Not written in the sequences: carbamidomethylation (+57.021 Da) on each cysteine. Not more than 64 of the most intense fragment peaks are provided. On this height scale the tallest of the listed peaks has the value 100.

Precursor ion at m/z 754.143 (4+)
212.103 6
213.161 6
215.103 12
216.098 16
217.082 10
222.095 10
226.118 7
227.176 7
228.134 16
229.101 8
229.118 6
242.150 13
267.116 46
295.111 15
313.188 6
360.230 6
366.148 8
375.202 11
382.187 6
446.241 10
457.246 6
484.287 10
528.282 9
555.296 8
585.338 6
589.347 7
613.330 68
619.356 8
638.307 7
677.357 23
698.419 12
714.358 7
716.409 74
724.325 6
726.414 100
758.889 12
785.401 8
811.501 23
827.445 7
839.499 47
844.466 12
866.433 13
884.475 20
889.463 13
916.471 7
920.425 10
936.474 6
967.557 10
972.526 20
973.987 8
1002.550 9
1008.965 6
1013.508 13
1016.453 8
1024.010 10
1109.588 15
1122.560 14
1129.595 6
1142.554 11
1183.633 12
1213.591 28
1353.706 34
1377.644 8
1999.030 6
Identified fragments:
b6	726.414
y6	716.409
b5	613.330
b7	839.499
y11	1353.706
y11^2	677.357
a7	811.501
y8	972.526
internal-SQ	216.098
y9	1109.588
y14^2	866.433
internal-IQ	242.150
a6	698.419
internal-DV	215.103
y7	844.466
b10	1183.633
y12^2	758.889
y17^2	1024.010
internal-TD	217.082
b4	484.287
b8	967.557
y5	619.356
y9^2	555.296
y7-17	827.445
internal-PFHQQ	638.307
internal-LI	227.176
internal-QP	226.118
internal-VI	213.161
internal-PFH	382.187
a5	585.338
Possible peptides: {"RDVIELIQTDVSQYPFHQQPPAYLR": 0.99}
Modified residues: none
Calculated monoisotopic mass: 3012.5458 Da
Matched intensity: 63%
Bond coverage: 14 of 24
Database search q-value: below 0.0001
Protein: Lipase maturation factor (lmf2a, A0A8C4IKK0)
Probable second peptide in the scan: MYAEEGLWAFYK, 2+, precursor 754.35. Ions: b2 295.111, b3 366.148, y3 457.246, y4 528.282, y5 714.358, y8 1013.508, y9 1142.554, y10 1213.591

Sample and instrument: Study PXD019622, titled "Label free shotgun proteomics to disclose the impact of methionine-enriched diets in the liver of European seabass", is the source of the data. The sample is from Dicentrarchus labrax. The sample: material: liver; time: 85 days of feeding. The digesting enzyme was trypsin. Data acquired on Q Exactive.